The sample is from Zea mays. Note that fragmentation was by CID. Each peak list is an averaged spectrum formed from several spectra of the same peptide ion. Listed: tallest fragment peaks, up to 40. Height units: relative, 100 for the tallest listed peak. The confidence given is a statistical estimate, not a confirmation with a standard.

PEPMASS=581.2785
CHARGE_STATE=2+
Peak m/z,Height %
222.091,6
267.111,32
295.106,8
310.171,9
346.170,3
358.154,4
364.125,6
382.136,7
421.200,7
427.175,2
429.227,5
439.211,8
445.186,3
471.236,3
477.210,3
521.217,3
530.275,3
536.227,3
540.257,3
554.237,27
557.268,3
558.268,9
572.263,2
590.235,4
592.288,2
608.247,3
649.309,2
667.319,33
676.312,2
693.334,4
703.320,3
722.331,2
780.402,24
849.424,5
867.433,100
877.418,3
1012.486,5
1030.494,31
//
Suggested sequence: MYSLIDEYK
Match confidence: near certain
PTMs: none; Molecular formula: C53H80N10O17S; Theoretical neutral mass: 1160.5424 Da; Explained intensity: 86%; Backbone bonds with an ion: 7 of 8; Protein: Sucrose synthase 1 (SH-1, P04712); Location: 624-632; Organism: Zea mays
Identified fragments: a_2 (267.111) | b_2 (295.106) | y_2 (310.171) | internal-IDE (358.154) | b_3-H2O (364.125) | b_3 (382.136) | y_3-H2O (421.200) | internal-SLID (429.227) | y_3 (439.211) | internal-LIDE (471.236) | b_4-H2O (477.210) | internal-IDEY (521.217) | y_4-H2O (536.227) | y_4 (554.237) | precursor-H2O^2+ (572.263) | y_5-H2O (649.309) | y_5 (667.319) | y_6 (780.402) | y_7-H2O (849.424) | y_7 (867.433) | y_8-H2O (1012.486) | y_8 (1030.494)